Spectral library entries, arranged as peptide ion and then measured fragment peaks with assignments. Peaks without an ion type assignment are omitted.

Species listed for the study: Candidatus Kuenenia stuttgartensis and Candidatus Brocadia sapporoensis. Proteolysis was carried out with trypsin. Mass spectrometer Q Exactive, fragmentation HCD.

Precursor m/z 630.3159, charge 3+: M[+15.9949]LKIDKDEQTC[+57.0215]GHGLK
- 130.087 (29) (y1-NH3);
- 147.114 (46) (y1);
- 197.129 (29) (b2-CH4SO);
- 233.133 (100) (a2);
- 242.188 (18) (y2-H2O);
- 260.198 (10) (y2);
- 261.128 (22) (b2);
- 317.222 (28) (y3);
- 357.216 (8) (internal KID);
- 430.738 (9) (b7²⁺);
- 438.308 (8) (b4-CH4SO);
- 441.720 (10) (y8-H2O²⁺);
- 454.280 (15) (y4);
- 472.244 (12) (internal IDKD);
- 502.309 (8) (b4);
- 511.301 (15) (y5);
- 671.331 (36) (y6);
- 694.318 (11) (y12²⁺);
- 741.856 (12) (y13-H2O²⁺);
- 742.355 (13) (y13-NH3²⁺);
- 750.863 (20) (y13²⁺);
- 755.360 (10) (y7-NH3);
- 772.381 (40) (y7);
- 814.909 (10) (y14²⁺);
- 883.414 (18) (y8-NH3);
- 900.442 (12) (y8);
- 1011.473 (12) (y9-H2O);
- 1029.472 (9) (y9);
- 1144.509 (13) (y10)
Confidence in the match: secure, 99%

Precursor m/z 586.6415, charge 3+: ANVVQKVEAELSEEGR
- 158.093 (13) (a2);
- 169.061 (26) (b2-NH3);
- 171.150 (8) (internal VV-CO);
- 173.093 (5) (internal EA-CO);
- 173.130 (3) (internal LS-CO);
- 175.120 (11) (y1);
- 183.114 (4) (internal LS-H2O);
- 186.088 (100) (b2);
- 186.124 (10) (internal NV-CO);
- 189.088 (3) (internal SE-CO);
- 199.145 (5) (internal VV);
- 201.088 (7) (internal EA);
- 201.124 (7) (internal LS);
- 211.109 (5) (internal VE-H2O);
- 214.119 (4) (internal NV);
- 215.116 (3) (y2-NH3);
- 217.083 (6) (internal SE);
- 228.135 (15) (internal VQ);
- 229.119 (4) (internal VE);
- 232.141 (27) (y2);
- 257.162 (13) (a3);
- 268.131 (4) (b3-NH3);
- 285.157 (29) (b3);
- 327.204 (4) (internal VVQ);
- 356.231 (11) (a4);
- 361.185 (21) (y3);
- 367.199 (4) (b4-NH3);
- 384.226 (6) (b4);
- 428.255 (3) (internal KVEA);
- 455.300 (7) (internal VVQK);
- 472.215 (3) (y4-H2O);
- 490.228 (17) (y4);
- 495.259 (3) (b5-NH3);
- 512.288 (3) (b5);
- 560.238 (2) (y5-NH3);
- 577.260 (68) (y5);
- 623.821 (8) (y11²⁺);
- 672.331 (3) (y6-H2O);
- 678.845 (9) (y12-H2O²⁺);
- 679.341 (10) (y12-NH3²⁺);
- 690.345 (35) (y6);
- 722.427 (3) (b7-NH3);
- 737.383 (3) (y13²⁺);
- 739.452 (4) (b7);
- 801.378 (4) (y7-H2O);
- 819.387 (16) (y7);
- 868.488 (3) (b8);
- 890.425 (24) (y8);
- 939.529 (2) (b9);
- 1001.456 (6) (y9-H2O);
- 1019.468 (29) (y9);
- 1118.537 (24) (y10);
- 1246.635 (10) (y11)
Confidence in the match: secure, 99%

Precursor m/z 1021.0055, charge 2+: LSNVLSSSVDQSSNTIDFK
- 120.081 (6) (imm. F);
- 129.102 (15) (y1-H2O);
- 130.086 (11) (y1-NH3);
- 147.112 (21) (y1);
- 173.128 (8) (a2);
- 183.112 (7) (b2-H2O);
- 185.164 (7) (internal VL-CO);
- 186.123 (48) (internal NV-CO);
- 201.123 (20) (b2);
- 202.082 (40) (internal SN);
- 213.159 (9) (internal VL);
- 214.118 (23) (internal NV);
- 216.097 (6) (internal QS);
- 244.092 (13) (internal DQ);
- 276.170 (5) (y2-H2O);
- 283.139 (10) (internal SNV-H2O);
- 287.170 (4) (a3);
- 294.180 (59) (y2);
- 297.155 (42) (b3-H2O);
- 301.150 (63) (internal SNV);
- 303.129 (5) (internal QSS);
- 315.165 (100) (b3);
- 327.202 (13) (internal NVL);
- 330.165 (6) (internal TID);
- 331.124 (5) (internal DQS);
- 343.160 (9) (internal VDQ);
- 386.239 (78) (a4);
- 390.161 (6) (internal SSNT);
- 396.223 (13) (b4-H2O);
- 397.207 (10) (b4-NH3);
- 409.207 (44) (y3);
- 414.234 (74) (b4);
- 430.192 (4) (internal SVDQ);
- 444.208 (5) (internal NTID);
- 499.322 (11) (a5);
- 509.307 (5) (b5-H2O);
- 510.291 (7) (b5-NH3);
- 522.291 (16) (y4);
- 527.317 (14) (b5);
- 596.339 (5) (b6-H2O);
- 614.349 (5) (b6);
- 623.338 (18) (y5);
- 737.381 (15) (y6);
- 824.413 (21) (y7);
- 911.444 (27) (y8);
- 1039.503 (16) (y9);
- 1154.530 (32) (y10);
- 1253.598 (13) (y11);
- 1340.631 (20) (y12);
- 1427.662 (21) (y13);
- 1496.683 (7) (y14-H2O);
- 1514.694 (43) (y14);
- 1627.778 (19) (y15)
Confidence in the match: secure, 99%

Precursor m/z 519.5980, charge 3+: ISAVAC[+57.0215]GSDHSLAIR
- 131.081 (28) (internal SA-CO);
- 133.043 (32) (imm. C(cam));
- 141.066 (6) (internal SA-H2O);
- 143.118 (80) (internal AV-CO);
- 157.133 (5) (internal LA-CO);
- 158.092 (7) (y1-NH3);
- 159.076 (45) (internal SA);
- 171.112 (47) (internal AV);
- 173.128 (68) (a2);
- 175.119 (61) (y1);
- 183.112 (79) (b2-H2O);
- 185.128 (5) (internal LA);
- 201.123 (40) (b2);
- 204.080 (14) (internal AC[+57.0215]-CO);
- 218.059 (9) (internal C[+57.0215]G);
- 225.098 (6) (internal HS);
- 232.074 (27) (internal AC[+57.0215]);
- 240.134 (8) (internal SAV-H2O);
- 242.149 (10) (internal AVA);
- 253.093 (5) (internal DH);
- 254.149 (59) (b3-H2O);
- 258.144 (57) (internal SAV);
- 271.176 (7) (y2-NH3);
- 272.160 (16) (b3);
- 288.202 (17) (y2);
- 289.096 (5) (internal AC[+57.0215]G);
- 305.091 (7) (internal C[+57.0215]GS);
- 329.181 (15) (internal SAVA);
- 331.143 (6) (internal VAC[+57.0215]);
- 339.705 (5) (y6-H2O²⁺);
- 342.213 (5) (y3-NH3);
- 343.233 (7) (a4);
- 348.710 (8) (y6²⁺);
- 359.239 (38) (y3);
- 371.228 (4) (b4);
- 409.218 (4) (internal HSLA);
- 420.117 (8) (internal C[+57.0215]GSD);
- 449.740 (5) (y8²⁺);
- 469.245 (6) (y9-H2O²⁺);
- 472.323 (26) (y4);
- 478.250 (17) (y9²⁺);
- 541.344 (5) (y5-H2O);
- 549.260 (11) (y10-H2O²⁺);
- 549.752 (8) (y10-NH3²⁺);
- 558.266 (25) (y10²⁺);
- 559.355 (65) (y5);
- 584.779 (4) (y11-H2O²⁺);
- 593.784 (29) (y11²⁺);
- 643.319 (4) (y12²⁺);
- 643.821 (5) (y12²⁺+i);
- 678.403 (6) (y6-H2O);
- 696.414 (92) (y6);
- 811.440 (22) (y7);
- 898.472 (31) (y8);
- 937.482 (6) (y9-H2O);
- 955.493 (100) (y9);
- 1097.514 (5) (y10-H2O);
- 1098.495 (5) (y10-NH3);
- 1115.524 (63) (y10);
- 1168.550 (5) (y11-H2O);
- 1186.561 (61) (y11);
- 1285.628 (6) (y12)
Confidence in the match: secure, 99%